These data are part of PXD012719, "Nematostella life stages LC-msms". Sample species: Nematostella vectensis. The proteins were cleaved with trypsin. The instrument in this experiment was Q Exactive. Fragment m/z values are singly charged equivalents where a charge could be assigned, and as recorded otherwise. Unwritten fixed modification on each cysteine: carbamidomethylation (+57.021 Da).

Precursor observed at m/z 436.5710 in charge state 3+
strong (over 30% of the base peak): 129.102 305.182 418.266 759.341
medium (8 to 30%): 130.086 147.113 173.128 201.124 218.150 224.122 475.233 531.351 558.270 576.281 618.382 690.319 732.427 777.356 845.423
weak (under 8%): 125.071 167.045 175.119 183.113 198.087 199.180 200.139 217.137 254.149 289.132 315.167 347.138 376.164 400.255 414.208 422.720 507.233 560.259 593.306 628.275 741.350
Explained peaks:
y1 +K 147.11
y2 +A 218.15
y3 +S 305.18
y4 +I 418.27
y5 +I 531.35
y6 +S 618.38
y7 +N 732.43
b2 +KC 289.13
b3 +S 376.16
b4 +V 475.23
b5 +T 576.28
b6 +N 690.32
b7 +S 777.36
y1-H2O 129.10
y1-NH3 130.09
y2-H2O 200.14
y2-NH3 201.12
y4-H2O 400.26
b5-H2O 558.27
b7-H2O 759.34
VTN internal 315.17
CSV internal 347.14
Call: KCSVTNSIISAK
Estimated probability: 99%
Theoretical neutral mass: 1306.6915 Da
Intensity explained: 79%
Bond coverage: 10 of 11
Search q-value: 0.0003
Protein's organism: Nematostella vectensis
Residues whose order the peaks leave open: K1-C2